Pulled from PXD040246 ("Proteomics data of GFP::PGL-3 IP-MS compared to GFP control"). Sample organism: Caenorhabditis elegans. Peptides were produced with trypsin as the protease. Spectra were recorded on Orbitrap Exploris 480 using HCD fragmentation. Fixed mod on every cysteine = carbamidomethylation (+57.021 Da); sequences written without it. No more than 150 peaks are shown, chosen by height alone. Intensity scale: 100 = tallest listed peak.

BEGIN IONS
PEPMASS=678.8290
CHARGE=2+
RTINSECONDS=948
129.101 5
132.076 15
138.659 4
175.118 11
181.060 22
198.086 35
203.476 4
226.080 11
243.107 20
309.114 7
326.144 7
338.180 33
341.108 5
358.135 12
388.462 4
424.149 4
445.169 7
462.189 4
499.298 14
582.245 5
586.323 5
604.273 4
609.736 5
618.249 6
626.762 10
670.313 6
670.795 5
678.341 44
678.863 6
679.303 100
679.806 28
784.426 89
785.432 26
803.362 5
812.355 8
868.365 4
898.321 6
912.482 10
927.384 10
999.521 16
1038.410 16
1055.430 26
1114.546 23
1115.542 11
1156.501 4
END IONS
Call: NQDSQPTSPINR
Estimated probability: 0.99
Other candidates: -
Mods: none
Monoisotopic mass: 1355.6430 Da
Intensity explained: 38%
Bond coverage: 7 of 11
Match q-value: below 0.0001
Taxon: Caenorhabditis elegans
Neutral mass: 1355.643 Da
Residues the ladder does not order: N1-Q2, P6-T7, P9-N11
What each peak is: 175.118 -> y1; 499.298 -> y4; 586.323 -> y5; 784.426 -> y7; 912.482 -> y8; 999.521 -> y9; 1114.546 -> y10; 243.107 -> b2; 358.135 -> b3; 445.169 -> b4; 226.080 -> b2-NH3; 341.108 -> b3-NH3; 670.313 -> precursor-NH3++; 785.432 -> y7 isotope; 1115.542 -> y10 isotope